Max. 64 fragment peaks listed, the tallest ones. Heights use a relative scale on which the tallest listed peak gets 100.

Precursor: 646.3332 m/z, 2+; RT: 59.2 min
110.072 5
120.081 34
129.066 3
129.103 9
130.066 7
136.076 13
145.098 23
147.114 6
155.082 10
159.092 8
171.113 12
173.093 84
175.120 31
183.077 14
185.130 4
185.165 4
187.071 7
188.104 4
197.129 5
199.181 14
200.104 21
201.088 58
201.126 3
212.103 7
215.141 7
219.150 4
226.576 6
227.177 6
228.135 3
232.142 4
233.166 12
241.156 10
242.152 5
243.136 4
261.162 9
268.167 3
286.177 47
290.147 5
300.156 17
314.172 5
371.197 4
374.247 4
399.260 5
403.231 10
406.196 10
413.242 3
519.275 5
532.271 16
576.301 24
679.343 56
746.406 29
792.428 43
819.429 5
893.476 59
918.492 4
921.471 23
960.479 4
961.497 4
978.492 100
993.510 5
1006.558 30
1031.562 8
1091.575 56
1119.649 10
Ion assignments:
978.492 y8
173.093 a2
201.088 b2
679.343 y5
1091.575 y9
286.177 a3
792.428 y6
120.081 immonium F
175.120 y1
921.471 y7
300.156 internal-Q(deam)LG
532.271 y4
183.077 b2-H2O
171.113 internal-LG
233.166 internal-IF-CO
403.231 y3
261.162 internal-IF
215.141 internal-Q(deam)L-CO
187.071 internal-GE
290.147 y2
314.172 b3
371.197 b4
243.136 internal-Q(deam)L
960.479 y8-H2O
413.242 internal-LGEI
Peptide call: AQ(deam)LGEIFELDR
Reliability: secure, 98%
Molecular formula: C57H90N14O20; Calculated mass: 1290.6456 Da; Matched intensity: 63%; Measured neutral mass: 1290.652 Da

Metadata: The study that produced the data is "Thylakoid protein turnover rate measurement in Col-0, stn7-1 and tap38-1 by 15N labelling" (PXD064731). The sample material stems from Arabidopsis thaliana. Conditions of this sample: strain: Col-0; genotype: wild type; treatment: 15N metabolic labelling. Peptides were produced with trypsin as the protease. How were the spectra acquired? On Orbitrap Exploris 240, using HCD.